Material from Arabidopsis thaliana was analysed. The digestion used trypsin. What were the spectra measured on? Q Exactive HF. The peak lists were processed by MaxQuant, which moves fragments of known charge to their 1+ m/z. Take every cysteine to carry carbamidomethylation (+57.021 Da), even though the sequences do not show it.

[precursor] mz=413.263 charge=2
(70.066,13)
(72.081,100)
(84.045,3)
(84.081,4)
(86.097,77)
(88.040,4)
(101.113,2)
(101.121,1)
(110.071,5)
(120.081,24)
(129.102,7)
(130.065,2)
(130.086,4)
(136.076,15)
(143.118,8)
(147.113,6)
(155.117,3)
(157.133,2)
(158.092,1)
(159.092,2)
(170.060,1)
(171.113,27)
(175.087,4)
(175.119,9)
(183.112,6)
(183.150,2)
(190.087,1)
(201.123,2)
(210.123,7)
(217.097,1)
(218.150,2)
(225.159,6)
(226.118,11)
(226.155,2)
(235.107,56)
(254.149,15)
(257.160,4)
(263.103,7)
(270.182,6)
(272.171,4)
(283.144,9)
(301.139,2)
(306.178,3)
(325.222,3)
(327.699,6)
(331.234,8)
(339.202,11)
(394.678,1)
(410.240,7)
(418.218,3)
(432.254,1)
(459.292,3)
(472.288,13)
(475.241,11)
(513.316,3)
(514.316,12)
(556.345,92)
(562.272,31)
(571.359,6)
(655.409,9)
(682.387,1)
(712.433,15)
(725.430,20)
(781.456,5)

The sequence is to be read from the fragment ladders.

The precursor at m/z 413.263 with charge 2+ has a neutral mass of 824.511 Da.

From the C-terminus, the y series, with water plus one proton (19.018) as its origin:
y1 147.113: +128.095 = K
y2 218.150: +71.037 = A
y3 331.234: +113.084 = L/I
y4 459.292: +128.058 = Q
y5 556.345: +97.053 = P
y6 655.409: +99.064 = V
y7 712.433: +57.024 = G
Gap from the last y ion to MH+: 113.09 = L/I

b series read N-terminus first; origin at a proton (1.007):
b2 171.113: +170.106 = a gap consistent with A + V, or G + L/I
b3 270.182: +99.069 = V

The peptide matched here is LGVPQLAK; its mass is calculated as 824.512 Da. Note that the steps do not separate L from I.

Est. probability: 99%
Annotated peaks: 147.113 [y1] | 218.150 [y2] | 331.234 [y3] | 459.292 [y4] | 556.345 [y5] | 655.409 [y6] | 712.433 [y7] | 171.113 [b2] | 270.182 [b3] | 129.102 [y1-H2O] | 130.086 [y1-NH3] | 201.123 [y2-NH3] | 143.118 [a2] | 226.118 [int(PQ)] | 254.149 [int(GVP)] | 339.202 [int(PQL)] | 410.240 [int(PQLA)] | 70.066 [imm(P)] | 72.081 [imm(V)] | 84.045 [imm(Q-NH3)] | 84.081 [imm(K-NH3)] | 86.097 [imm(L/I)]